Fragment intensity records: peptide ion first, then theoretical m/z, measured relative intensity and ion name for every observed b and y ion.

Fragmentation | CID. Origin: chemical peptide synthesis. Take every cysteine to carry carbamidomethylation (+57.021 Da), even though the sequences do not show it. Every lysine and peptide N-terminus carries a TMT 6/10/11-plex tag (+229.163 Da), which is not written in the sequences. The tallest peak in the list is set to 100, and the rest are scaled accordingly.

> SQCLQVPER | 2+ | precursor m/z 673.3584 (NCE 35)
BEGIN PEAKS
- 314.67 | 3 [y5++]
- 317.20 | 8 [b1]
- 401.21 | 33 [y3]
- 445.26 | 9 [b2]
- 500.28 | 12 [y4]
- 605.29 | 16 [b3]
- 628.34 | 24 [y5]
- 718.38 | 13 [b4]
- 741.43 | 10 [y6]
- 846.43 | 73 [b5]
- 901.46 | 21 [y7]
- 945.50 | 100 [b6]
- 1029.51 | 17 [y8]
- 1171.60 | 32 [b8]
END PEAKS

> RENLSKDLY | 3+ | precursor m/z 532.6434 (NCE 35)
BEGIN PEAKS
- 315.18 | 50 [b3++]
- 651.38 | 100 [b7++]
- 707.92 | 100 [b8++]
END PEAKS

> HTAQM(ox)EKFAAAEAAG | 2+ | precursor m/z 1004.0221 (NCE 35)
BEGIN PEAKS
- 367.23 | 5 [b1]
- 468.28 | 4 [b2]
- 539.31 | 4 [b3]
- 650.86 | 6 [b7++]
- 667.37 | 7 [b4]
- 707.34 | 1 [y8]
- 724.39 | 13 [b8++]
- 759.91 | 30 [b9++]
- 770.39 | 1 [y13++]
- 795.43 | 39 [b10++]
- 814.41 | 4 [b5]
- 830.95 | 41 [b11++]
- 895.47 | 54 [b12++]
- 930.99 | 100 [b13++]
- 943.45 | 8 [b6]
- 966.51 | 92 [b14++]
- 1064.59 | 9 [y9]
- 1193.64 | 4 [y10]
- 1300.71 | 3 [b7]
- 1340.67 | 2 [y11]
- 1447.78 | 2 [b8]
- 1468.73 | 2 [y12]
- 1518.81 | 2 [b9]
- 1539.77 | 3 [y13]
- 1640.82 | 5 [y14]
- 1789.93 | 1 [b12]
END PEAKS

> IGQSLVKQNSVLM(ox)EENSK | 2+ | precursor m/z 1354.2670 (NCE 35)
BEGIN PEAKS
- 706.39 | 20 [y4]
- 835.44 | 20 [y5]
- 1183.14 | 20 [y17++]
- 1281.66 | 40 [y9]
- 1312.84 | 100 [b8]
- 1523.76 | 20 [y11]
- 1612.98 | 40 [b11]
- 1726.06 | 40 [b12]
- 1881.02 | 20 [y12]
END PEAKS

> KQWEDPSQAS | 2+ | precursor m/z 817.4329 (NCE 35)
BEGIN PEAKS
- 489.23 | 8 [y5]
- 573.32 | 100 [b5++]
- 587.43 | 3 [b1]
- 604.26 | 1 [y6]
- 621.85 | 2 [b6++]
- 665.36 | 3 [b7++]
- 715.49 | 9 [b2]
- 729.39 | 33 [b8++]
- 764.91 | 27 [b9++]
- 901.57 | 2 [b3]
- 1030.61 | 6 [b4]
- 1145.64 | 39 [b5]
- 1329.72 | 1 [b7]
END PEAKS

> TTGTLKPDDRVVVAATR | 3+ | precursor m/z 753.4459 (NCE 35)
BEGIN PEAKS
- 259.16 | 1 [y5++]
- 331.22 | 4 [b1]
- 418.24 | 4 [y4]
- 432.27 | 2 [b2]
- 436.28 | 70 [y8++]
- 489.29 | 1 [b3]
- 493.79 | 100 [y9++]
- 517.31 | 9 [y5]
- 530.84 | 12 [b6++]
- 579.37 | 1 [b7++]
- 590.33 | 4 [b4]
- 599.83 | 7 [y11++]
- 616.38 | 10 [y6]
- 636.88 | 40 [b8++]
- 694.40 | 27 [b9++]
- 703.42 | 5 [b5]
- 715.45 | 18 [y7]
- 772.45 | 4 [b10++]
- 778.46 | 5 [y12++]
- 821.98 | 3 [b11++]
- 835.00 | 4 [y13++]
- 871.55 | 14 [y8]
- 885.53 | 3 [y14++]
- 914.04 | 8 [y15++]
- 921.05 | 6 [b13++]
- 956.57 | 13 [b14++]
- 964.56 | 16 [y16++]
- 986.57 | 9 [y9]
- 992.09 | 11 [b15++]
- 1042.61 | 37 [b16++]
- 1060.68 | 13 [b6]
- 1198.65 | 1 [y11]
- 1272.76 | 52 [b8]
- 1387.78 | 11 [b9]
END PEAKS

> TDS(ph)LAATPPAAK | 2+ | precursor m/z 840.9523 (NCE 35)
BEGIN PEAKS
- 331.22 | 2 [b1]
- 376.28 | 15 [y1]
- 446.24 | 18 [b2]
- 447.31 | 8 [y2]
- 518.35 | 3 [y3]
- 613.24 | 1 [b3]
- 615.40 | 7 [y4]
- 618.33 | 1 [y10++]
- 675.85 | 1 [y11++]
- 712.46 | 100 [y5]
- 726.33 | 3 [b4]
- 797.36 | 21 [b5]
- 813.50 | 29 [y6]
- 868.40 | 15 [b6]
- 884.54 | 16 [y7]
- 955.58 | 11 [y8]
- 969.45 | 5 [b7]
- 1068.66 | 14 [y9]
- 1234.59 | 2 [b10]
- 1235.66 | 6 [y10]
- 1305.63 | 4 [b11]
END PEAKS